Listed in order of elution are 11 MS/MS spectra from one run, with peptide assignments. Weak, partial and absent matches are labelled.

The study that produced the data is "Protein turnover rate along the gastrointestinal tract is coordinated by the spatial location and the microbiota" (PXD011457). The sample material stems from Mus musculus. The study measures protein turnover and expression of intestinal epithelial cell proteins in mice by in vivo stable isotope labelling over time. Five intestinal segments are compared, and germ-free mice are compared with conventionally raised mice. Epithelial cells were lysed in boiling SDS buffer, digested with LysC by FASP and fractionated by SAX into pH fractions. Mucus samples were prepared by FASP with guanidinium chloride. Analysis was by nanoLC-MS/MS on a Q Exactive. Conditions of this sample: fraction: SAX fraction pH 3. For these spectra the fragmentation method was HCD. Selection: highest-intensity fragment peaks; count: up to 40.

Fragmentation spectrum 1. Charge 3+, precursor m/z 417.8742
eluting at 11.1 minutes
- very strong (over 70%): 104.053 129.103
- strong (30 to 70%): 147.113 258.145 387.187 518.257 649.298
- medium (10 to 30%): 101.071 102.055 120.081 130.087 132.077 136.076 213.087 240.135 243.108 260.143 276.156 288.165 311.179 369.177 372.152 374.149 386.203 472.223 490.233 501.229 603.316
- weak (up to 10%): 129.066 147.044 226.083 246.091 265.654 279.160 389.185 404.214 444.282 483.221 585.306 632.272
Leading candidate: MKETIMNQEK, probability 99%
Formula: C51H90N14O18S2
Matched intensity: 79%
Precursor neutral mass: 1250.601 Da
Fragment ions:
ion	m/z
imm. Q	101.07
imm. E	102.06
imm. M	104.05
y1-H2O	129.10
y1-NH3	130.09
y1	147.11
internal-NQ	243.11
internal-MN	246.09
y2-H2O	258.15
b2	260.14
y2	276.16
internal-NQE	372.15
internal-MNQ	374.15
y3-H2O	386.20
y3-NH3	387.19
b3	389.19
y3	404.21
b4-H2O	472.22
b4	490.23
y4-NH3	501.23
y4	518.26
b5-H2O	585.31
b5	603.32
y5-NH3	632.27
y5	649.30

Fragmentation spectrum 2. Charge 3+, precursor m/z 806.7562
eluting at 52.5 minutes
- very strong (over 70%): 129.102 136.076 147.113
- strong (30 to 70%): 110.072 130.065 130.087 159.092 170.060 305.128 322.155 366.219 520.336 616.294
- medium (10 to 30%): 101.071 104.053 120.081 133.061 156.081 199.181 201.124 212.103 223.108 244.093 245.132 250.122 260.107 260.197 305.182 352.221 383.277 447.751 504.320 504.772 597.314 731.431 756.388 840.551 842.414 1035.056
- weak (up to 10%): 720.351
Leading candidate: IIRHPNYNANTYNNDIMLIK isolated at M+1, probability 85% / other, probability 15%
Formula: C107H169N31O31S
Matched intensity: 55%
Precursor neutral mass: 2417.247 Da (M+1 peak)
Fragment ions:
ion	m/z
imm. M	104.05
imm. H	110.07
y1-H2O	129.10
y1-NH3	130.09
imm. Y	136.08
y1	147.11
a2	199.18
internal-PN	212.10
internal-IM	245.13
y2	260.20
b6++	366.22
b3	383.28
b7++	447.75
y4	504.32
b8++	504.77
b4	520.34
b10++	597.31
b6	731.43

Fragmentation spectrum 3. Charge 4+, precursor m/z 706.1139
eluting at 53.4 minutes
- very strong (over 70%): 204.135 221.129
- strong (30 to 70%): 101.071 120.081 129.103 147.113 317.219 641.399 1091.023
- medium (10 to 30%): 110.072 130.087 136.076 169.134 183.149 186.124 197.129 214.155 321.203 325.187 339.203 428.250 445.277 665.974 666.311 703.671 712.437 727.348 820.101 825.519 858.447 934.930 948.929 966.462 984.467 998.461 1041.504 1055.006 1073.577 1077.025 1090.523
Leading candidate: TFDHYC[+57.0215]EYRRTPNGVVLAPVQLGK isolated at M+1, probability 90%
Formula: C126H194N36O36S
Matched intensity: 85%
Precursor neutral mass: 2820.426 Da (M+1 peak)
Fragment ions:
ion	m/z
imm. Q	101.07
imm. H	110.07
imm. F	120.08
y1-H2O	129.10
y1-NH3	130.09
imm. Y	136.08
y1	147.11
internal-PV-CO	169.13
y2-H2O	186.12
internal-PV	197.13
y2	204.14
a2	221.13
y3	317.22
y6++	321.20
internal-PVQ	325.19
y4-NH3	428.25
y4	445.28
y6	641.40
b16+++	665.97
b16+++ M+1	666.31
b17+++	703.67
y7	712.44
b18+++	727.35
y8	825.52
b15++	948.93
b16++	998.46
b17++	1055.01
b18++	1090.52
b18++ M+1	1091.02

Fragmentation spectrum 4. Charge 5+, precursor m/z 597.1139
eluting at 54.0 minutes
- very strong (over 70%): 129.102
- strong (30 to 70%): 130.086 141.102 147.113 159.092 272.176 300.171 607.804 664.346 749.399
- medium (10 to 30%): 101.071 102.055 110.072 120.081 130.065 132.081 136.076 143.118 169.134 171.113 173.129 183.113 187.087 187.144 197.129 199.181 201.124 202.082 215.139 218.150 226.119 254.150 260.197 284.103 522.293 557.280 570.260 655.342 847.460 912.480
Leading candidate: IWNSSLQSNKEPVGILTSNHRNTWAK isolated at M+1, probability 85% / other, probability 15%
Formula: C131H206N40O40
Matched intensity: 72%
Precursor neutral mass: 2980.533 Da (M+1 peak)
Fragment ions:
ion	m/z
imm. Q	101.07
imm. E	102.06
imm. H	110.07
y1-H2O	129.10
y1-NH3	130.09
internal-GI-CO	143.12
y1	147.11
imm. W	159.09
internal-PV-CO	169.13
internal-GI	171.11
internal-LT-CO	187.14
internal-PV	197.13
y2-NH3	201.12
internal-NS	202.08
internal-LT	215.14
y2	218.15
internal-PVG	254.15
a2	272.18
b2	300.17
y9++	557.28
y10++	607.80
y11-H2O++	655.34
y11++	664.35
y13++	749.40
y15++	847.46
y7	912.48

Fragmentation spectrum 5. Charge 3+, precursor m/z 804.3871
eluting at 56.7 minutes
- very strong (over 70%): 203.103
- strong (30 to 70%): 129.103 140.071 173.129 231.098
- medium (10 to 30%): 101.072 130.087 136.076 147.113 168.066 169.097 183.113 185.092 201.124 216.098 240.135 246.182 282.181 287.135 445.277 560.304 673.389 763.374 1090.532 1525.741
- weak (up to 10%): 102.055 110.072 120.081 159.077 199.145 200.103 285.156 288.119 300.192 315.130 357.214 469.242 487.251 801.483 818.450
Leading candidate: TEGSDLC[+57.0215]DRVSEMQKLDAQVK isolated at M+2, probability 90%
Formula: C97H165N29O38S2
Matched intensity: 47%
Precursor neutral mass: 2410.139 Da (M+2 peak)
Fragment ions:
ion	m/z
imm. Q	101.07
imm. E	102.06
y1-H2O	129.10
y1-NH3	130.09
y1	147.11
a2	203.10
b2	231.10
y2	246.18
b3	288.12
internal-DAQ	315.13
y3-NH3	357.21
y4	445.28
y5	560.30
y6	673.39
y7	801.48

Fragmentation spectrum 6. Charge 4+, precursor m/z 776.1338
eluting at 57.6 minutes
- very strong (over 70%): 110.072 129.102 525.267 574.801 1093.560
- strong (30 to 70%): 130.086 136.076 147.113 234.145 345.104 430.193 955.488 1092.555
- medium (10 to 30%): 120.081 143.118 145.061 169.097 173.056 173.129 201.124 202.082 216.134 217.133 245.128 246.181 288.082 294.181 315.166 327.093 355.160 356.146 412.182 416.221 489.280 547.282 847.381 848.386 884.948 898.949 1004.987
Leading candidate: [+57.0215]-IWRRSYDVPPPPM[+15.9949]EPDHPFYSNISK, probability 35% / other, probability 65%
Precursor neutral mass: 3100.506 Da
Fragment ions:
ion	m/z
imm. H	110.07
imm. F	120.08
y1-H2O	129.10
y1-NH3	130.09
imm. Y	136.08
a1	143.12
y1	147.11
y2-H2O	216.13
y2	234.15
internal-VPP	294.18
internal-SNI	315.17
y8	955.49
y9	1092.56

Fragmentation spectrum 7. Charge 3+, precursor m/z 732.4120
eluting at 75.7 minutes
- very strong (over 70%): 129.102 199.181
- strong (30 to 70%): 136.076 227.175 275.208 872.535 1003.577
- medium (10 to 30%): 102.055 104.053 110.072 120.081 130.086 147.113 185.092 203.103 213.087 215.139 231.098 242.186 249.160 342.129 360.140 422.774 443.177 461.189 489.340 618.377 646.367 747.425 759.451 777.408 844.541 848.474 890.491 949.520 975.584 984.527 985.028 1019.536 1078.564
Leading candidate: ILYVRNLMIETTEETIKK isolated at M+1, probability 99%
Formula: C98H168N24O30S
Matched intensity: 86%
Precursor neutral mass: 2194.214 Da (M+1 peak)
Fragment ions:
ion	m/z
imm. E	102.06
imm. M	104.05
y1-H2O	129.10
y1-NH3	130.09
imm. Y	136.08
y1	147.11
internal-TT-H2O	185.09
a2	199.18
internal-TT	203.10
internal-ET-H2O	213.09
internal-TI	215.14
b2	227.18
internal-ET	231.10
internal-IK	242.19
y2	275.21
internal-TEE-H2O	342.13
internal-TEE	360.14
internal-ETTE	461.19
y4	489.34
y5	618.38
y6	747.43
b6	759.45
a7	844.54
y7	848.47
b7	872.54
y8	949.52
a8	975.58
y16++	984.53
y16++ M+1	985.03
b8	1003.58
y9	1078.56

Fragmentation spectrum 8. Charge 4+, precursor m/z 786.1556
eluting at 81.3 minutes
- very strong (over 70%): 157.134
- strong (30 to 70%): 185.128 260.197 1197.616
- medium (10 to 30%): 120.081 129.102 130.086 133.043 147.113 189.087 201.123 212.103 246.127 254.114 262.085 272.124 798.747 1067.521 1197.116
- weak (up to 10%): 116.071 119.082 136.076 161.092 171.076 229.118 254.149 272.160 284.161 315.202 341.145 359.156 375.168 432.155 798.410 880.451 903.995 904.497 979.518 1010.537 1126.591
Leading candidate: AISTTC[+57.0215]IPNYPDRNLPTVFVYREGDIK isolated at M+2, probability 85% / other, probability 15%
Formula: C140H219N37O43S
Matched intensity: 79%
Precursor neutral mass: 3140.593 Da (M+2 peak)
Fragment ions:
ion	m/z
imm. F	120.08
y1-H2O	129.10
y1-NH3	130.09
imm. C(cam)	133.04
imm. Y	136.08
y1	147.11
a2	157.13
internal-ST-CO	161.09
internal-ST-H2O	171.08
b2	185.13
internal-ST	189.09
internal-IS	201.12
internal-PN	212.10
internal-DI	229.12
b3-H2O	254.15
y2	260.20
internal-TC[+57.0215]	262.09
b3	272.16
internal-TC[+57.0215]I	375.17
y20+++	798.41
y20+++ M+1	798.75
y7	880.45
y15++	904.00
y15++ M+1	904.50
y8	979.52
y9	1126.59
y20++	1197.12
y20++ M+1	1197.62

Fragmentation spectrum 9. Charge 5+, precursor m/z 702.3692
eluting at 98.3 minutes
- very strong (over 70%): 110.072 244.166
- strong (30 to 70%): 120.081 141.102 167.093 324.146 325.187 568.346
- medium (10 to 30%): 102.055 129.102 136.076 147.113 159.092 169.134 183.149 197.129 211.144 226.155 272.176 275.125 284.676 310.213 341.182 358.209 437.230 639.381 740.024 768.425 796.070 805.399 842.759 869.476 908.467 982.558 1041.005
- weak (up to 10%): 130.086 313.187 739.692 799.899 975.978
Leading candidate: unidentified
Precursor neutral mass: 3506.810 Da

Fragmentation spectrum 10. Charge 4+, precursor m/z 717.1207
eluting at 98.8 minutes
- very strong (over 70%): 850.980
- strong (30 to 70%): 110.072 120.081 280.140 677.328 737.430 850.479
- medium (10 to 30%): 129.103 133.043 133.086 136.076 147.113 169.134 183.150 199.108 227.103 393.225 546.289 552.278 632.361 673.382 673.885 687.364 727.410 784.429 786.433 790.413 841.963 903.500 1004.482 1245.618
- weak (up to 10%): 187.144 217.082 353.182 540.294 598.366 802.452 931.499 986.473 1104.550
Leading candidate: AAHIFFTDTC[+57.0215]PEPLFSELGRSRLAK isolated at M+2, probability 90%
Formula: C129H199N35O37S
Matched intensity: 59%
Precursor neutral mass: 2864.454 Da (M+2 peak)
Fragment ions:
ion	m/z
imm. H	110.07
imm. F	120.08
y1-H2O	129.10
imm. C(cam)	133.04
y1	147.11
b3	280.14
b4	393.23
b5	540.29
y11++	632.36
b6	687.36
y13++	737.43
y15-NH3++	841.96
y15++	850.48
y15++ M+1	850.98
b9-H2O	986.47
b9	1004.48

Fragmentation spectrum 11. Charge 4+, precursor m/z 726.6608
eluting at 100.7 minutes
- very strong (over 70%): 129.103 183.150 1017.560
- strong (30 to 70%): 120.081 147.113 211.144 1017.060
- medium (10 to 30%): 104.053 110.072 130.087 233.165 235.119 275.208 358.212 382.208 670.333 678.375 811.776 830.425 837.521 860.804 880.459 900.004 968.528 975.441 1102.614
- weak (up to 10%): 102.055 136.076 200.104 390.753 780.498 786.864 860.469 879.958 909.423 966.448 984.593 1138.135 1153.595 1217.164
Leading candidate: IPIFSAAGLPHNEIAAQIC[+57.0215]RQAGLVKK isolated at M+1, probability 90%
Formula: C130H216N38O35S
Matched intensity: 74%
Precursor neutral mass: 2902.614 Da (M+1 peak)
Fragment ions:
ion	m/z
imm. E	102.06
imm. H	110.07
imm. F	120.08
y1-H2O	129.10
y1-NH3	130.09
y1	147.11
a2	183.15
internal-AQ	200.10
b2	211.14
internal-PH	235.12
y2	275.21
internal-PIF	358.21
y18+++	678.38
y24+++	860.47
y24+++ M+1	860.80
y16++	900.00
y17++	968.53
y18++	1017.06
y18++ M+1	1017.56